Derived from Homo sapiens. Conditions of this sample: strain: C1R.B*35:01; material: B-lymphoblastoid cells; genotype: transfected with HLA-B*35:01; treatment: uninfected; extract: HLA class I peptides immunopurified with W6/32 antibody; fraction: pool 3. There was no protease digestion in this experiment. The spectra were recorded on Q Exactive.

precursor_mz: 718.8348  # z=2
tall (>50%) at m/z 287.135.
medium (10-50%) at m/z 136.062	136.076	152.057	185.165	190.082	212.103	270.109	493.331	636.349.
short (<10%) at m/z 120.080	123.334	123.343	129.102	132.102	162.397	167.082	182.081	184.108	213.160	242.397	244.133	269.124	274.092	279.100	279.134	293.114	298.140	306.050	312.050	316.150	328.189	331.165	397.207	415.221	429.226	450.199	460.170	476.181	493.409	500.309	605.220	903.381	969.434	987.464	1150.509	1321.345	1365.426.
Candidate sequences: {"LVDSLSEGDAYPNG": 0.90}
Mods: none; Chemical formula: C61H93N15O25; Precursor error: +5.8 ppm; Matched intensity: 53%; Bond coverage: 6 of 13; Protein match: Endothelin-converting enzyme 1 (ECE1, P42892); Protein's organism: Homo sapiens; Measured neutral mass: 1435.655 Da
Interpreted peaks: imm(Y) at 136.076 | int PN-CO at 184.108 | a_2 at 185.165 | y_2 at 190.082 | int PN at 212.103 | b_2 at 213.160 | y_3-H2O at 269.124 | y_3-NH3 at 270.109 | y_3 at 287.135 | int DSL-H2O at 298.140 | int DSL at 316.150 | b_3 at 328.189 | b_4-H2O at 397.207 | b_4 at 415.221 | y_4 at 450.199 | b_10 at 987.464